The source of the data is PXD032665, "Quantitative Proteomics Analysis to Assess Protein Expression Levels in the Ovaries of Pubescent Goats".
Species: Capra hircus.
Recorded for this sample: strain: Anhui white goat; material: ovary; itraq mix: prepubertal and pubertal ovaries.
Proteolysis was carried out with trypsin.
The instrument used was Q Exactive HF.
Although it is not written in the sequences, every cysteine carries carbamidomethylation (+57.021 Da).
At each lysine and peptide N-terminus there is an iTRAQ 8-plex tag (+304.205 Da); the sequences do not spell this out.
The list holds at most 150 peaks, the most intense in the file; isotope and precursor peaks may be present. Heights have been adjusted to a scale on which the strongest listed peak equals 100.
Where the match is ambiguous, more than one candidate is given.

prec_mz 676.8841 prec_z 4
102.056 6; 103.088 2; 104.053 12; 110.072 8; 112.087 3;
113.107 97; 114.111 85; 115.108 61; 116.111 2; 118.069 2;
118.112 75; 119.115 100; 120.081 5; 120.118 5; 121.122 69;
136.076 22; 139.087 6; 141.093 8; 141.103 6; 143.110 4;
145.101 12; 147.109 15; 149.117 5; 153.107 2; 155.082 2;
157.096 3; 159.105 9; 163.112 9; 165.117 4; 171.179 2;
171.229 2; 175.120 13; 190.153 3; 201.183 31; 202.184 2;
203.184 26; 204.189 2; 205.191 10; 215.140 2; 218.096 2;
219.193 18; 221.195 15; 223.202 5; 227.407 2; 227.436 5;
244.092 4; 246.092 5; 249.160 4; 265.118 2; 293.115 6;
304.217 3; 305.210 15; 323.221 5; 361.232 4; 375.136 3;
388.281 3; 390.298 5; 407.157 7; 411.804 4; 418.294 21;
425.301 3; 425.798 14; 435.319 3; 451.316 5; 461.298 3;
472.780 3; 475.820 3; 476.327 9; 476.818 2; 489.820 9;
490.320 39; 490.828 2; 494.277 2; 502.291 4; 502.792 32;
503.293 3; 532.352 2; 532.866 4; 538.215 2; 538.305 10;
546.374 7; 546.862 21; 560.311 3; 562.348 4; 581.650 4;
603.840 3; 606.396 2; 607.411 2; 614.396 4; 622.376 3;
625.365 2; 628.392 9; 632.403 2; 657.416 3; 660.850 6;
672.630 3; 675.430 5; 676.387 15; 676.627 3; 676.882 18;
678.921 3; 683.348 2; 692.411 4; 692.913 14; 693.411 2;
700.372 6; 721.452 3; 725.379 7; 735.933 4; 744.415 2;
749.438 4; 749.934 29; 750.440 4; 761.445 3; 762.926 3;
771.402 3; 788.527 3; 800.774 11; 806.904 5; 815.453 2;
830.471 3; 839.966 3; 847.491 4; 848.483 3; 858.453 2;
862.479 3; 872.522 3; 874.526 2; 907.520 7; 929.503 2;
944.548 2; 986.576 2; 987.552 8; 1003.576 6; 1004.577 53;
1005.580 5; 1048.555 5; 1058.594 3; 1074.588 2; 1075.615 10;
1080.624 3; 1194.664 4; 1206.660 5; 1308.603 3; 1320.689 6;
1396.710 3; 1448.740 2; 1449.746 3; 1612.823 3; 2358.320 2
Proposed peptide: LKEIYENMAPGENKR, 99%
Modified residues: only the fixed ones | Elemental formula: C98[13C]21H198N31[15N]3O34S | Precursor error: -2.7 ppm | Intensity explained: 69% | Cleavages seen: 13 of 14 | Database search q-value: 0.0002 | Protein's organism: Capra hircus | Neutral mass: 2703.507 Da | Order not fixed by the main ion series: G11-E12
Labelled peaks: y1+ = 175.12, y2+ = 607.41, y2++ = 304.22, y3+ = 721.45, y3++ = 361.23, y5+ = 907.52, y6+ = 1004.58, y6++ = 502.79, y7+ = 1075.62, y7++ = 538.31, y8+ = 1206.66, y8++ = 603.84, y9+ = 1320.69, y9++ = 660.85, y10+ = 1449.75, y10++ = 725.38, y11+ = 1612.82, y11++ = 806.90, b1+ = 418.29, b2++ = 425.80, b3++ = 490.32, b4++ = 546.86, b5++ = 628.39, b6++ = 692.91, b7++ = 749.93, b8++ = 815.45, y6-H2O+ = 986.58, y6-NH3+ = 987.55, y6-NH3++ = 494.28, y7-NH3+ = 1058.59, a1+ = 390.30, parent-NH3++++ = 672.63, parent++++ = 676.88, internal PG = 155.08, internal NM-CO = 218.10, internal EN = 244.09, internal NM = 246.09, internal YEN = 407.16, internal KE = 562.35, internal KEI-H2O = 657.42, internal KEI = 675.43, internal ENK = 676.39, imm E = 102.06, imm M = 104.05, imm R-NH3 = 112.09, imm Y = 136.08, tag ion = 305.21, reporter = 113.11, reporter = 114.11, reporter = 115.11, reporter = 116.11, reporter = 118.11, reporter = 119.12, reporter = 120.12, reporter = 121.12, y6++ 13C = 503.29, b6++ 13C = 693.41, b7++ 13C = 750.44, y6+ 13C = 1005.58